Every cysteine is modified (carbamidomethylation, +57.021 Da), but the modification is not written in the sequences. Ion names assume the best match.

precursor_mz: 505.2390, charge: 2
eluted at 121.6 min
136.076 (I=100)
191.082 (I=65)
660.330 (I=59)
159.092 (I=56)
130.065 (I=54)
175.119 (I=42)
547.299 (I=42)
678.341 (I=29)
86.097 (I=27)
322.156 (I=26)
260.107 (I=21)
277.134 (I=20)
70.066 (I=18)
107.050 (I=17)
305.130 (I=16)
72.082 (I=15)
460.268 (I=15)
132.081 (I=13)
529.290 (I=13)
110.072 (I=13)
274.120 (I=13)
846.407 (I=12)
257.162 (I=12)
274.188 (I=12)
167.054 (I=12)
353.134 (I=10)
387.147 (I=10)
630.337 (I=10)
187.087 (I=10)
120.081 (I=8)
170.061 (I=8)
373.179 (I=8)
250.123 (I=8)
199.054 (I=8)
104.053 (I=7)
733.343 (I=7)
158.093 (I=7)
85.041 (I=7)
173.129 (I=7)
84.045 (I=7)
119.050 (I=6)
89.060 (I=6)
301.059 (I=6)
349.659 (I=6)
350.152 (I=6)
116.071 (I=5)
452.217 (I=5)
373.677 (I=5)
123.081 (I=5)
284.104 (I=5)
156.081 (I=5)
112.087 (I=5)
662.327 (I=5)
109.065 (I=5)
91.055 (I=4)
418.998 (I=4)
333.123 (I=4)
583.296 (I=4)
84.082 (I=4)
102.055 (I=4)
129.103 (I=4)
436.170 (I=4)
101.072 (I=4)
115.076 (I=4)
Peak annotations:
mz,ion
175.119,y(1) +R
274.188,y(2) +V
460.268,y(3) +W
529.290,y(4) +S[Dehydrated]
660.330,y(5) +M
846.407,y(6) +W
350.152,b(2) +YW
158.093,y(1)-17
257.162,y(2)-17
322.156,a(2)
387.147,internal WMS[Dehydrated]
72.082,V immonium
104.053,M immonium
112.087,R-17 immonium
136.076,Y immonium
159.092,W immonium
Candidates, best first:
- YWMS[Dehydrated]WVR [fairly confident]
Formula: C50H64N12O9S; Precursor error: -0.5 ppm; Matched intensity: 42%; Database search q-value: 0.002; Source protein: Immunoglobulin heavy variable 3-7 (IGHV3-7, P01780); Measured neutral mass: 1008.463 Da; Residues whose order the peaks leave open: none

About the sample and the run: Protease: trypsin. Instrument = Q Exactive HF; fragmentation = HCD.